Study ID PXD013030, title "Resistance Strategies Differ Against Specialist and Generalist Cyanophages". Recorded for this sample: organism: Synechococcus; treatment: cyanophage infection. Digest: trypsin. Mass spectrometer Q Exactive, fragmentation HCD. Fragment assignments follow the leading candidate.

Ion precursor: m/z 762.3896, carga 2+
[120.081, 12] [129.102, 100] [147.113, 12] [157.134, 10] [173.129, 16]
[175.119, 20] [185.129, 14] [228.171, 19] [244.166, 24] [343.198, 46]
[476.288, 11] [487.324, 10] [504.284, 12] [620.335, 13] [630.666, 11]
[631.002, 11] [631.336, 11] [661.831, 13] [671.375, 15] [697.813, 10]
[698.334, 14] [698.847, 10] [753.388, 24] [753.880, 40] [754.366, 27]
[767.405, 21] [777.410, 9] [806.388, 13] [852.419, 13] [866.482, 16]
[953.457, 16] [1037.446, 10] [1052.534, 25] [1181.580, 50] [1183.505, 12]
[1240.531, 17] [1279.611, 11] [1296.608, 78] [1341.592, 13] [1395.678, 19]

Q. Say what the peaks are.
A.
* 175.119 = y1 +R
* 476.288 = y4 +SIT
* 620.335 = y6 +SG
* 767.405 = y7 +F
* 1052.534 = y10 +GEV
* 1181.580 = y11 +E
* 1296.608 = y12 +N[Deamidated]
* 1395.678 = y13 +V
* 228.171 = b2 +KV
* 343.198 = b3 +N[Deamidated]
* 753.388 = parent-18(2+)
* 753.880 = parent-17(2+)
* 120.081 = immonium F

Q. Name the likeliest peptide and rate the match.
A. KVN[Deamidated]EGEVFSGSITR 0.99

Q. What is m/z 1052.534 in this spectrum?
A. m/z: 1052.534 | Ion: y10 | Description: the last 10 residues (GEVFSGSITR), charge 1+

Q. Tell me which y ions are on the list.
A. y1, y4, y6, y7, y10, y11, y12 and y13.

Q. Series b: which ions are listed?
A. b2 and b3.

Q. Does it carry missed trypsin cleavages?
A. No cut occurred after K1, so the count is 1.